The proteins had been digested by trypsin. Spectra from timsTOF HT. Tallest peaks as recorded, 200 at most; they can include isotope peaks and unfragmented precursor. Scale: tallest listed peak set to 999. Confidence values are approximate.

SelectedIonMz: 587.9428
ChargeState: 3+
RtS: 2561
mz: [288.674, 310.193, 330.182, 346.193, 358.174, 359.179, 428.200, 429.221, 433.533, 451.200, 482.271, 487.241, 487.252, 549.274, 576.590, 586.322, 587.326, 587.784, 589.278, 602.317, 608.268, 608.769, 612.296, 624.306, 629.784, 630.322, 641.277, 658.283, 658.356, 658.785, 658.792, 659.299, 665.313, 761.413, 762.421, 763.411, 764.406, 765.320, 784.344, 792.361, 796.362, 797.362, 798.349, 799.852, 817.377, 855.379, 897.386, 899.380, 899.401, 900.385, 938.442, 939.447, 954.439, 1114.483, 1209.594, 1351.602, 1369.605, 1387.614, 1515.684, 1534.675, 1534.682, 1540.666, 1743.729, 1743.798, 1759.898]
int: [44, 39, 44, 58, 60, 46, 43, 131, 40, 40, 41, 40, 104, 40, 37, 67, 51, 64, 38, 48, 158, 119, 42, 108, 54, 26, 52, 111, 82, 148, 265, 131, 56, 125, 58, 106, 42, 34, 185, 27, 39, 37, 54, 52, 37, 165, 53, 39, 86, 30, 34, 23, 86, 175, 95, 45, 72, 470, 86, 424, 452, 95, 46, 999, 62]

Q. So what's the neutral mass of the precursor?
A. By the relation M = (m/z − 1.00728) × 3, M is 1760.807 Da.

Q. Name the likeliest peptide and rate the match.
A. QVFATTC[+57.0215]VAC[+57.0215]HGPEGK
Confidence: 0.99

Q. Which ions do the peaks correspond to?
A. 487.252 -> y5+; 624.306 -> y6+; 784.344 -> y7+; 855.379 -> y8+; 954.439 -> y9+; 1114.483 -> y10+; 608.268 -> y11++; 658.792 -> y12++; 1387.614 -> y13+; 1534.675 -> y14+; 817.377 -> y15++; 1369.605 -> y13-H2O+; 358.174 -> b3-NH3+; 630.322 -> b6-H2O+; 658.283 -> b12-NH3++; 1540.666 -> b14-H2O+; 608.769 -> y11++ isotope; 658.785 -> b12-NH3++ isotope; 659.299 -> y12++ isotope